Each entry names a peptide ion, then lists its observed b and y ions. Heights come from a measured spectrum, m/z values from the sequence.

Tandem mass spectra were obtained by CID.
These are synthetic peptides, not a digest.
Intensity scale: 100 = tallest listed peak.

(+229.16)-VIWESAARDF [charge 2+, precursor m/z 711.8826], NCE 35
281.113: 2 y2
329.239: 27 b1
398.185: 1 y7^2
437.214: 3 y3
442.323: 27 b2
491.225: 2 y8^2
508.251: 8 y4
547.767: 2 y9^2
571.830: 34 b8^2
579.289: 6 y5
628.402: 20 b3
629.343: 100 b9^2
666.321: 66 y6
757.445: 41 b4
795.363: 18 y7
844.477: 11 b5
915.514: 13 b6
981.442: 40 y8
986.551: 15 b7
1094.526: 45 y9

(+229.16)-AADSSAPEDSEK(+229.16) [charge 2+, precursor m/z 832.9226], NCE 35
301.207: 9 b1
372.244: 11 b2
376.276: 18 y1
487.271: 100 b3
505.318: 5 y2
546.275: 1 y8^2
574.303: 11 b4
592.350: 89 y3
661.335: 20 b5
707.377: 15 y4
732.373: 41 b6
933.473: 59 y6
958.468: 9 b8
1004.510: 14 y7
1073.495: 60 b9
1091.542: 10 y8
1160.527: 6 b10
1178.574: 90 y9
1289.569: 9 b11
1293.601: 9 y10
1364.638: 8 y11

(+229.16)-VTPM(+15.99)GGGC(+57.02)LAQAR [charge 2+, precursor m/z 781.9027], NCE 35
329.239: 71 b1
359.687: 2 y6^2
374.215: 5 y3
430.286: 100 b2
445.252: 7 y4
527.339: 2 b3
558.336: 5 y5
567.263: 10 y11^2
617.787: 9 y12^2
674.374: 7 b4
718.366: 5 y6
731.396: 7 b5
775.388: 2 y7
832.409: 9 y8
845.439: 16 b7
889.431: 22 y9
1005.469: 7 b8
1036.466: 3 y10
1118.554: 10 b9
1133.519: 95 y11
1189.591: 9 b10
1234.567: 55 y12
1317.649: 9 b11
1388.686: 10 b12

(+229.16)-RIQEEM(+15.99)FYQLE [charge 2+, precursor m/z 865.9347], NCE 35
386.271: 2 b1
389.203: 1 y3
443.253: 2 b5^2
499.355: 2 b2
516.771: 3 b6^2
552.266: 2 y4
590.305: 5 b7^2
627.414: 5 b3
671.837: 13 b8^2
699.335: 3 y5
735.866: 100 b9^2
756.457: 8 b4
792.408: 62 b10^2
846.370: 1 y6
885.499: 9 b5
1032.535: 3 b6
1179.603: 6 b7
1342.666: 9 b8
1470.725: 4 b9

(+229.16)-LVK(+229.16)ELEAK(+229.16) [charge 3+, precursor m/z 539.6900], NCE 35
188.642: 2 y1^2
343.254: 19 b1
376.276: 14 y1
400.294: 17 b3^2
409.745: 2 y5^2
442.323: 14 b2
447.313: 43 y2
464.815: 100 b4^2
521.357: 63 b5^2
576.355: 32 y3
585.879: 52 b6^2
588.374: 26 y6^2
621.397: 19 b7^2
637.908: 43 y7^2
689.440: 31 y4
818.482: 10 y5
928.623: 2 b4
1041.707: 1 b5
1170.750: 3 b6

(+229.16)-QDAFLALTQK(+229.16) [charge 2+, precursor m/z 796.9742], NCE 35
358.229: 20 b1
376.276: 40 y1
473.256: 100 b2
504.334: 31 y2
544.293: 35 b3
605.382: 57 y3
618.363: 1 y9^2
691.361: 46 b4
718.466: 60 y4
789.503: 65 y5
804.445: 39 b5
875.482: 54 b6
902.587: 35 y6
988.567: 40 b7
1049.656: 33 y7
1089.614: 17 b8
1120.693: 87 y8
1217.673: 25 b9
1235.720: 34 y9

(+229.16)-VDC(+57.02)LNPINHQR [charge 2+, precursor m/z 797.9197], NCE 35
303.178: 6 y2
329.239: 18 b1
440.236: 15 y3
444.266: 92 b2
554.279: 21 y4
576.291: 8 y9^2
604.296: 18 b3
633.804: 10 y10^2
646.835: 14 b9^2
667.363: 2 y5
710.864: 19 b10^2
717.380: 24 b4
764.416: 69 y6
831.423: 81 b5
878.459: 25 y7
928.476: 6 b6
991.543: 20 y8
1041.560: 23 b7
1151.574: 100 y9
1155.603: 21 b8
1266.601: 46 y10
1292.662: 8 b9
1420.720: 25 b10

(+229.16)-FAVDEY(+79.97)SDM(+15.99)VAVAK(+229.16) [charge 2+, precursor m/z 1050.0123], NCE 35
376.276: 55 y1
377.239: 23 b1
447.313: 50 y2
448.276: 33 b2
489.778: 8 y7^2
546.381: 27 y3
547.344: 42 b3
617.418: 39 y4
654.809: 6 y9^2
662.371: 86 b4
716.487: 9 y5
719.330: 4 y10^2
776.844: 5 y11^2
791.414: 37 b5
826.378: 8 y12^2
861.897: 14 y13^2
863.522: 53 y6
978.549: 100 y7
1034.443: 29 b6
1065.581: 9 y8
1121.475: 12 b7
1236.502: 64 b8
1308.611: 17 y9
1383.538: 11 b9
1437.653: 14 y10
1482.606: 14 b10
1552.680: 34 y11
1553.643: 29 b11
1651.749: 9 y12
1652.712: 29 b12
1722.786: 20 y13
1723.749: 19 b13

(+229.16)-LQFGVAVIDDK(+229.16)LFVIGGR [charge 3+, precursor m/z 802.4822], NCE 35
289.162: 2 y3
343.254: 7 b1
402.246: 2 y4
471.313: 7 b2
501.314: 3 y5
559.866: 33 y8^2
617.379: 26 y9^2
618.381: 9 b3
648.383: 5 y6
674.893: 17 y10^2
675.403: 9 b4
731.435: 20 y11^2
761.467: 7 y7
774.471: 40 b5
780.969: 100 y12^2
816.488: 3 y13^2
822.990: 3 b11^2
845.508: 6 b6
866.022: 5 y14^2
879.532: 6 b12^2
894.533: 8 y15^2
944.577: 10 b7
953.066: 9 b13^2
968.067: 11 y16^2
1002.600: 8 b14^2
1032.096: 8 y17^2
1057.661: 4 b8
1059.142: 5 b15^2
1087.653: 6 b16^2
1116.164: 9 b17^2
1118.725: 3 y8
1172.688: 8 b9
1233.752: 2 y9
1287.715: 8 b10
1348.779: 1 y10

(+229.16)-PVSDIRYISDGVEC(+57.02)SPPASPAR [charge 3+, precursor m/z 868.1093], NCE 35
426.291: 2 b2
449.271: 2 b6^2
587.345: 1 b8^2
598.331: 2 y6
628.350: 46 b4
688.375: 42 b10^2
695.383: 7 y7
741.434: 2 b5
766.420: 2 b12^2
771.865: 1 y15^2
782.416: 4 y8
830.941: 7 b13^2
853.396: 7 y16^2
897.536: 1 b6
942.446: 5 y9
954.472: 3 b15^2
987.989: 100 y18^2
1002.999: 1 b16^2
1045.502: 1 y19^2
1071.489: 3 y10
1087.043: 2 b18^2
1089.018: 2 y20^2
1130.559: 2 b19^2
1138.552: 1 y21^2
1179.086: 1 b20^2
1214.604: 3 b21^2
1227.579: 31 y12

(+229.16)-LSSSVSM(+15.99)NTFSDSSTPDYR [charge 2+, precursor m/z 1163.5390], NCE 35
338.182: 29 y2
343.254: 3 b1
430.286: 3 b2
453.209: 2 y3
514.220: 2 y9^2
517.318: 4 b3
550.262: 13 y4
587.754: 4 y10^2
604.350: 11 b4
651.310: 3 y5
703.419: 15 b5
738.342: 1 y6
768.817: 1 y13^2
790.451: 9 b6
812.333: 2 y14^2
825.374: 100 y7
861.867: 16 y15^2
905.383: 3 y16^2
937.486: 5 b7
940.401: 3 y8
1027.433: 13 y9
1051.529: 6 b8
1174.501: 3 y10
1275.549: 8 y11
1299.645: 7 b10
1386.677: 3 b11
1389.592: 5 y12
1501.704: 46 b12
1588.736: 2 b13
1623.659: 7 y14
1675.768: 2 b14
1722.728: 2 y15
1776.816: 8 b15
1983.824: 3 y18
1988.896: 32 b17

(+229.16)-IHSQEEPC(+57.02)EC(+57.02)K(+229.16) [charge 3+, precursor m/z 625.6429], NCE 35
240.660: 1 b2^2
268.657: 2 y2^2
284.176: 2 b3^2
333.178: 1 y3^2
343.254: 2 b1
348.206: 5 b4^2
376.276: 11 y1
412.727: 19 b5^2
461.720: 100 y5^2
477.248: 35 b6^2
480.313: 9 b2
525.775: 14 b7^2
536.306: 22 y2
567.345: 7 b3
605.790: 12 b8^2
654.792: 2 y8^2
665.349: 16 y3
670.311: 13 b9^2
695.404: 5 b4
698.308: 2 y9^2
750.326: 4 b10^2
824.446: 6 b5
825.380: 8 y4
922.432: 32 y5
953.489: 44 b6
1051.475: 2 y6

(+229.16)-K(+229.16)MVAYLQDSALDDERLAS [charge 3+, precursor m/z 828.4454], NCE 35
294.218: 4 b1^2
345.674: 4 y6^2
359.738: 7 b2^2
409.272: 16 b3^2
444.791: 20 b4^2
446.272: 6 y4
526.322: 45 b5^2
575.315: 42 y5
582.864: 38 b6^2
587.428: 5 b1
646.894: 38 b7^2
690.342: 19 y6
704.407: 100 b8^2
718.469: 5 b2
747.923: 34 b9^2
783.442: 33 b10^2
798.381: 1 y14^2
805.369: 17 y7
817.537: 4 b3
839.984: 6 b11^2
888.574: 11 b4
897.497: 28 b12^2
918.453: 19 y8
955.011: 61 b13^2
989.490: 13 y9
1019.532: 7 b14^2
1051.637: 12 b5
1076.522: 33 y10
1097.583: 3 b15^2
1154.125: 4 b16^2
1164.722: 19 b6
1191.549: 18 y11
1292.780: 2 b7
1319.607: 7 y12
1407.807: 1 b8
1432.691: 4 y13
1595.755: 2 y14
1666.792: 2 y15

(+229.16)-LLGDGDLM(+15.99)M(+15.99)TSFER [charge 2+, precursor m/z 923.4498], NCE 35
343.254: 14 b1
456.338: 14 b2
628.387: 100 b4
800.435: 71 b6
1046.464: 29 y8
1218.513: 43 y10